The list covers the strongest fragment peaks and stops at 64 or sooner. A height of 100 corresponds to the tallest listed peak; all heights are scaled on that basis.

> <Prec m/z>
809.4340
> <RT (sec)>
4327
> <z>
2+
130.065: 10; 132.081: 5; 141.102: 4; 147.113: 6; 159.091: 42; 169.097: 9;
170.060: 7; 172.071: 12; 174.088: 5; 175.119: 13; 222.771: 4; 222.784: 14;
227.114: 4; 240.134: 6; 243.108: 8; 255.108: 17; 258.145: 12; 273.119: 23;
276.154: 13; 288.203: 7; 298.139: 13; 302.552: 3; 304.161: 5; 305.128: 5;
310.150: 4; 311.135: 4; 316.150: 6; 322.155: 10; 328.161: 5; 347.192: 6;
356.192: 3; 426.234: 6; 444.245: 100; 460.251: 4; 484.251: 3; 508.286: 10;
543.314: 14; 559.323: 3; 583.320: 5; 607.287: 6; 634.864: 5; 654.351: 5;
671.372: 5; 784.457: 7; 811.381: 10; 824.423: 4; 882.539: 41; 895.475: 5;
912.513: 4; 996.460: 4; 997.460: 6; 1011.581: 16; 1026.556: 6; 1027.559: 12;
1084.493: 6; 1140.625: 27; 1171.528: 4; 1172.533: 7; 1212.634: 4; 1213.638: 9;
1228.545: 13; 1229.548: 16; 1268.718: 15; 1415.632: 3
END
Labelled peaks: 159.091 (imm. W); 882.539 (y8); 1140.625 (y10); 273.119 (y2-NH3); 1011.581 (y9); 1268.718 (y11); 175.119 (y1); 322.155 (a2); 607.287 (b4); 634.864 (y11++); 460.251 (y4); 559.323 (y5)
Putative IDs: {"WYKEEPILVVADR": "firm, 99%"}
Modified residues: none | Precursor mass error: -1.7 ppm | Share of listed intensity explained: 31% | Bonds covered: 7 of 12 | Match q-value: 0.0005 | Precursor neutral mass: 1616.853 Da

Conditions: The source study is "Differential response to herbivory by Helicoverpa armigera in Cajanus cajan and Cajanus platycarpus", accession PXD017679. Sample species: Cajanus cajan. Sample conditions: material: leaf. Protease for the digest: trypsin. The mass spectrometer was Q Exactive HF.